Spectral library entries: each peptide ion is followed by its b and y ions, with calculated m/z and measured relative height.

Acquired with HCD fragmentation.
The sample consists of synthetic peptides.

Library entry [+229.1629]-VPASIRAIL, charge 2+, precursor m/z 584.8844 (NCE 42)
132.102 30 y1
245.186 50 y2
329.239 999 b1
420.769 10 y8^2
426.291 10 b2
427.276 300 b6^2
462.795 70 b7^2
472.324 80 y4
497.328 150 b3
519.337 30 b8^2
584.361 340 b4
672.440 50 y6
697.445 70 b5
743.477 60 y7
840.530 769 y8

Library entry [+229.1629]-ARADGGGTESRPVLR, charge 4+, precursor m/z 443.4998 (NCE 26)
175.119 80 y1
229.158 30 b2^2
242.666 40 y4^2
288.203 10 y2
322.190 470 b4^2
364.232 999 y6^2
407.722 10 b7^2
429.892 180 b11^3
458.246 100 b8^2
479.277 20 y8^2
484.324 190 y4
495.265 70 b13^3
507.788 50 y9^2
522.767 819 b9^2
532.960 170 b14^3
536.299 50 y10^2
564.810 470 y11^2
566.283 30 b10^2
622.323 40 y12^2
657.842 20 y13^2

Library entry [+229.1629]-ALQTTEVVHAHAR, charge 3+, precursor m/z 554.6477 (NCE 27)
175.119 250 y1
296.159 500 y5^2
345.693 250 y6^2
383.215 250 y3
395.228 250 y7^2
454.252 500 y4
591.311 999 y5
604.845 250 b9^2
640.364 250 b10^2
690.379 500 y6
708.893 250 b11^2
789.448 125 y7
873.488 624 b6
972.556 375 b7
1071.625 250 b8

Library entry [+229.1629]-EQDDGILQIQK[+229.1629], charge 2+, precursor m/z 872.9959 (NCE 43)
359.213 709 b1
376.276 639 y1
487.271 270 b2
504.334 629 y2
602.298 599 b3
617.418 310 y3
717.325 909 b4
745.477 200 y4
774.347 999 b5
858.561 220 y5
887.431 779 b6
1000.515 470 b7
1028.667 140 y7
1128.573 310 b8
1241.657 60 b9

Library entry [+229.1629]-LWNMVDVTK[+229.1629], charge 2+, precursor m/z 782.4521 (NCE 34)
343.254 999 b1
376.276 799 y1
477.323 430 y2
529.334 440 b2
576.392 849 y3
643.377 370 b3
691.419 440 y4
774.417 629 b4
790.487 330 y5
873.485 270 b5
921.528 200 y6
988.512 719 b6
1035.571 340 y7
1087.581 240 b7
1188.628 130 b8
1221.650 460 y8

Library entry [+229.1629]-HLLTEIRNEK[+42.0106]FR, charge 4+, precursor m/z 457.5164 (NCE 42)
175.119 180 y1
184.118 100 b1^2
240.660 10 b2^2
322.187 50 y2
367.229 999 b1
446.243 30 y6^2
480.313 270 b2
492.293 80 y3
502.785 260 y7^2
567.307 70 y8^2
593.397 20 b3
617.831 190 y9^2
621.336 50 y4
674.373 90 y10^2
735.378 120 y5

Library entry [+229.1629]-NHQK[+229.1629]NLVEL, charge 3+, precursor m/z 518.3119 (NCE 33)
132.102 176 y1
241.140 88 b2^2
261.145 88 y2
305.169 264 b3^2
344.213 88 b1
360.213 59 y3
481.272 294 b2
483.798 323 b4^2
540.819 676 b5^2
597.361 999 b6^2
646.896 734 b7^2
711.417 352 b8^2
944.598 29 y6

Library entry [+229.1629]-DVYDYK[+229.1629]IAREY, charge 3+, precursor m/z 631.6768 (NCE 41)
182.081 60 y1
345.197 569 b1
444.266 330 b2
467.225 70 y3
504.806 180 y6^2
538.262 90 y4
586.337 330 y7^2
607.329 200 b3
621.842 549 b6^2
643.851 80 y8^2
651.346 120 y5
678.384 90 b7^2
713.903 90 b8^2
722.356 999 b4
725.382 50 y9^2
774.917 90 y10^2
885.419 140 b5
1008.604 30 y6
1171.667 40 y7
1286.694 70 y8
1449.758 20 y9

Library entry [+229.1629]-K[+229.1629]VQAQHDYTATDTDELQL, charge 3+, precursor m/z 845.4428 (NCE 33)
132.102 60 y1
260.160 200 y2
294.218 10 b1^2
373.245 30 y3
407.781 20 b3^2
443.300 20 b4^2
507.329 190 b5^2
575.858 220 b6^2
587.428 100 b1
633.372 999 b7^2
686.497 50 b2
714.904 490 b8^2
765.427 350 b9^2
800.946 490 b10^2
814.555 50 b3
851.470 150 b11^2
885.592 40 b4
908.983 450 b12^2
959.507 60 b13^2
1013.651 110 b5
1017.021 549 b14^2
1081.542 500 b15^2
1138.084 100 b16^2
1150.710 30 b6
1265.737 40 b7

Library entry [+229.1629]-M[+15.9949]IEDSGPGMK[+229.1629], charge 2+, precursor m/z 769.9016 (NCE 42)
376.276 999 y1
377.206 330 b1
490.290 50 b2
507.316 250 y2
564.338 110 y3
661.390 829 y4
718.412 589 y5
734.359 60 b4
805.444 839 y6
920.471 270 y7
975.465 60 b7
1032.487 30 b8
1049.513 140 y8
1162.598 140 y9

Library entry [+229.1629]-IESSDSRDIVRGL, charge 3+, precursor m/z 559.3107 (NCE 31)
189.123 4 y2
343.254 4 b1
444.293 8 y4
458.272 381 y8^2
472.297 8 b2
502.764 4 b7^2
557.377 11 y5
559.302 999 y10^2
602.818 8 y11^2
616.820 8 b9^2
666.354 8 b10^2
667.339 8 y12^2
672.404 11 y6
761.388 168 b5